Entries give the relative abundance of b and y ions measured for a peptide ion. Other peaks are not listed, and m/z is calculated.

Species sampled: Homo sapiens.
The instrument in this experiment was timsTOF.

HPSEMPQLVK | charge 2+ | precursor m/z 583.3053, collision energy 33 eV
246.18[99] [y2],487.32[90] [y4],582.23[60] [b5],679.29[13] [b6],715.42[51] [y6],807.35[87] [b7]
844.46[100] [y7],920.43[39] [b8],931.49[87] [y8],1019.50[63] [b9],1028.54[31] [y9]

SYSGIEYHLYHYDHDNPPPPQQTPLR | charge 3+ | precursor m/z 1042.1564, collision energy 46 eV
385.26[94] [y3],508.24[97] [b5],517.29[66] [y9²⁺],565.82[57] [y10²⁺],883.38[100] [b14²⁺],956.46[55] [y16²⁺]
1033.58[19] [y9],1130.63[39] [y10],1163.06[83] [y19²⁺],1244.67[53] [y11]

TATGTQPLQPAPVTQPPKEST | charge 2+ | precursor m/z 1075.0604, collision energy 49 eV
560.27[40] [b6],561.29[49] [y5],657.32[14] [b7],658.34[100] [y6],770.40[77] [b8],898.46[39] [b9]
1083.57[62] [y10],1251.66[21] [y12],1491.78[30] [b15],1492.80[44] [y14]

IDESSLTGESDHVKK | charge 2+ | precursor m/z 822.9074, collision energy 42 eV
358.16[21] [b3],511.34[71] [y4],532.22[62] [b5],645.31[23] [b6],713.39[90] [y6],746.36[18] [b7]
803.38[46] [b8],899.46[47] [y8],1000.51[48] [y9],1200.62[100] [y11],1370.61[98] [b13],1531.72[31] [y14]

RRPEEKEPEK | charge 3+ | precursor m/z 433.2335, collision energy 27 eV
270.16[43] [b4²⁺],334.68[100] [b5²⁺],373.21[35] [y3],398.72[83] [b6²⁺],463.25[42] [b7²⁺],576.29[60] [b9²⁺]
668.35[33] [b5],796.44[17] [b6]

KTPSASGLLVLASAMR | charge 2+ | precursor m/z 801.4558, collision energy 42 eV
535.27[56] [y5],648.35[91] [y6],747.42[38] [y7],855.49[51] [b9],860.50[69] [y8],954.56[51] [b10]
973.59[23] [y9],1030.61[59] [y10],1117.64[44] [y11],1188.68[57] [y12],1372.76[100] [y14]

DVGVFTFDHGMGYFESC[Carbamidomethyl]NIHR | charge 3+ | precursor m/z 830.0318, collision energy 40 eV
272.12[48] [b3],312.18[40] [y2],371.19[22] [b4],393.69[84] [y6²⁺],425.26[49] [y3],518.26[47] [b5]
531.74[6] [y8²⁺],539.30[39] [y4],619.31[100] [b6],641.79[74] [y10²⁺],786.37[39] [y6],804.35[41] [y13²⁺]
861.86[68] [y14²⁺],915.41[45] [y7],935.39[60] [y15²⁺],1018.46[37] [b9],1059.45[64] [y17²⁺],1062.48[46] [y8]
1075.48[33] [b10],1108.99[49] [y18²⁺],1137.50[70] [y19²⁺]

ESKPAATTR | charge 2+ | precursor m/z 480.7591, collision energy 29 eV
377.21[23] [y3],448.25[17] [y4],519.29[26] [y5],616.34[100] [y6],744.44[17] [y7]

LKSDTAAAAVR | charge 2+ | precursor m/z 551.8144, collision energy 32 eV
242.19[3] [b2],274.19[5] [y2],329.22[5] [b3],345.22[4] [y3],416.26[7] [y4],444.25[3] [b4]
487.30[11] [y5],545.29[1] [b5],558.34[12] [y6],616.33[1] [b6],659.38[23] [y7],687.37[3] [b7]
758.40[2] [b8],774.41[20] [y8],829.44[1] [b9],861.44[100] [y9],928.51[2] [b10],989.54[3] [y10]

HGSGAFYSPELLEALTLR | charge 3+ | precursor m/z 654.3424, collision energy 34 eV
360.66[74] [b7²⁺],410.18[71] [b5],502.33[26] [y4],557.25[56] [b6],573.37[42] [y5],577.84[87] [y10²⁺]
702.41[100] [y6],720.31[43] [b7],807.34[65] [b8],815.50[96] [y7],928.58[26] [y8],1033.44[17] [b10]
1057.63[41] [y9],1154.68[64] [y10],1241.71[35] [y11]

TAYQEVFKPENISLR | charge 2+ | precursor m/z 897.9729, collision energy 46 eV
375.24[25] [y3],464.21[37] [b4],593.26[64] [b5],602.36[12] [y5],692.33[41] [b6],731.40[33] [y6]
828.46[100] [y7],839.39[46] [b7],956.55[47] [y8],967.49[28] [b8],1103.62[36] [y9],1202.69[26] [y10]
1331.73[12] [y11],1420.71[16] [b12]

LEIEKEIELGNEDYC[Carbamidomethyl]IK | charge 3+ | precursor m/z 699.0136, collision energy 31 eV
243.13[62] [b2],260.20[91] [y2],356.22[80] [b3],428.24[18] [b7²⁺],556.26[100] [y9²⁺],613.36[50] [b5]
698.32[84] [y5],699.36[63] [b12²⁺],742.40[41] [b6],827.36[31] [y6],855.48[43] [b7],926.95[63] [y15²⁺]
998.42[44] [y8],1097.61[45] [b9],1154.63[39] [b10]